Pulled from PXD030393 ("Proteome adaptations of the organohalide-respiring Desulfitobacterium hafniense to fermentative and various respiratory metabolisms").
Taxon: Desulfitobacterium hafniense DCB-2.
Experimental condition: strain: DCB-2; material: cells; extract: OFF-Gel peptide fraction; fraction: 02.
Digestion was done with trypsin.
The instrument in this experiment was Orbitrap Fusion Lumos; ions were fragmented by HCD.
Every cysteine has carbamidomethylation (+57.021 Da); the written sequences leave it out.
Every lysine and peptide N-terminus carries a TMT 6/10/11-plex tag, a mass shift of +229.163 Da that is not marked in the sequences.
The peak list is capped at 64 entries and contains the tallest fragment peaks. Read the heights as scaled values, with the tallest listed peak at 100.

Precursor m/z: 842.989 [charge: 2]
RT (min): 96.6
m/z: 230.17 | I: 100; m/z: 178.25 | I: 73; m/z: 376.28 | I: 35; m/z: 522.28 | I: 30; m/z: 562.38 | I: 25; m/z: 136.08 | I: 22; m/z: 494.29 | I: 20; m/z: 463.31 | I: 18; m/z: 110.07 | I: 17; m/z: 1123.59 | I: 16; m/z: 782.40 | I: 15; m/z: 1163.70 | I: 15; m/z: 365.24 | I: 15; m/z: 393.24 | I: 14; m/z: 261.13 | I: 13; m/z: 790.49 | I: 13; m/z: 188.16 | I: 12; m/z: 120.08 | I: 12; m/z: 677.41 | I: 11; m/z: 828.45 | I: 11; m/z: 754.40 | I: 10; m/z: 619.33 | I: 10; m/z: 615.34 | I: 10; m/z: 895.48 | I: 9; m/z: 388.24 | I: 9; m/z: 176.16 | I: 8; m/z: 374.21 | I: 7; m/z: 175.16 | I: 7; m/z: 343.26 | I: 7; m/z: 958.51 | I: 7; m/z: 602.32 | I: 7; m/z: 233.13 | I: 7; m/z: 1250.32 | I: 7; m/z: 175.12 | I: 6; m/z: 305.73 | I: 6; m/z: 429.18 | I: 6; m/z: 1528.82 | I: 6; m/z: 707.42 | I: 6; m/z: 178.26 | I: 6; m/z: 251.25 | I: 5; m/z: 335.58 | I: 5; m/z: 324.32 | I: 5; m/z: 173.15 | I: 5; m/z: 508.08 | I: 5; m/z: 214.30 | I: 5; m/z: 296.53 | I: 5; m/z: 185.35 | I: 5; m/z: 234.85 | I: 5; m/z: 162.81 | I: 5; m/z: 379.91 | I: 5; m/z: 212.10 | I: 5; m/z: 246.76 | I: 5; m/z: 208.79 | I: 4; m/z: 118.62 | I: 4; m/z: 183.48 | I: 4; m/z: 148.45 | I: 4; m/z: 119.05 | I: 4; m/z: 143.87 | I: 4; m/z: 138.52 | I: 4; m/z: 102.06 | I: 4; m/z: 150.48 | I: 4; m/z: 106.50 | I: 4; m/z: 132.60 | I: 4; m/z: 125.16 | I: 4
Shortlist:
1) YEPYIIDVSK, firm
Elemental formula: C74[13C]8H127N13[15N]2O22; Calculated monoisotopic mass: 1683.9489 Da; Cleavages seen: 9 of 9; From protein: Uncharacterized protein (Dhaf_4181, B8FTU7); Protein's organism: Desulfitobacterium hafniense
Marked peaks: 102.06 = Imm-E, 136.08 = Imm-Y, 230.17 = intact tag, 365.24 = a1+, 374.21 = PYI internal, 376.28 = y1+, 393.24 = b1+, 463.31 = y2+, 494.29 = a2+, 522.28 = b2+, 562.38 = y3+, 602.32 = PYIID internal, 619.33 = b3+, 677.41 = y4+, 754.40 = a4+, 782.40 = b4+, 790.49 = y5+, 895.48 = b5+, 1123.59 = b7+, 1163.70 = y8+